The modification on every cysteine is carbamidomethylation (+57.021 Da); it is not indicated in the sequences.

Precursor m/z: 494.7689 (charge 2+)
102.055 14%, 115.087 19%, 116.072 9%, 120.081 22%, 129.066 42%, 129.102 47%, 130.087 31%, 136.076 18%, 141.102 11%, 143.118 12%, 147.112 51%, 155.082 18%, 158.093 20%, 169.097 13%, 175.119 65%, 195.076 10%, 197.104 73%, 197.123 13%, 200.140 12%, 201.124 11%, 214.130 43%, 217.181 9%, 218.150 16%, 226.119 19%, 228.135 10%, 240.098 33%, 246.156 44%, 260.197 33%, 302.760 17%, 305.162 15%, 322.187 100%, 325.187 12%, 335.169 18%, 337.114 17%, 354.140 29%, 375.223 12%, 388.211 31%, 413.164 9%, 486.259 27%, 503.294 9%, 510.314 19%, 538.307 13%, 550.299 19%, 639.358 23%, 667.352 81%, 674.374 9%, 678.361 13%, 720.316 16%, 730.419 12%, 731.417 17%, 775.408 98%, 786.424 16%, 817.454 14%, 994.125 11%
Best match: GRPQVEFR
Confidence: 99%
Modifications: none; Formula: C43H69N15O12; Share of listed intensity explained: 53%; Backbone bonds with an ion: 6 of 7; Precursor neutral mass: 987.523 Da
Assignments: y2 at 322.187, y6 at 775.408, b6 at 667.352, b2-17 at 197.104, y1 at 175.119, b2 at 214.130, y6^2 at 388.211, prec-17^2 at 486.259, a6 at 639.358, Imm-F at 120.081, y1-17 at 158.093, a5 at 510.314, y4 at 550.299, internal PQ at 226.119, y2-17 at 305.162, Imm-E at 102.055, b5 at 538.307, y5 at 678.361, internal QV-28 at 200.140, internal PQV at 325.187, internal QV at 228.135

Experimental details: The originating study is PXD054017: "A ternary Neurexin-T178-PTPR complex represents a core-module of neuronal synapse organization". Organisms in this study: Mus musculus and Rattus norvegicus. The digesting enzyme was trypsin.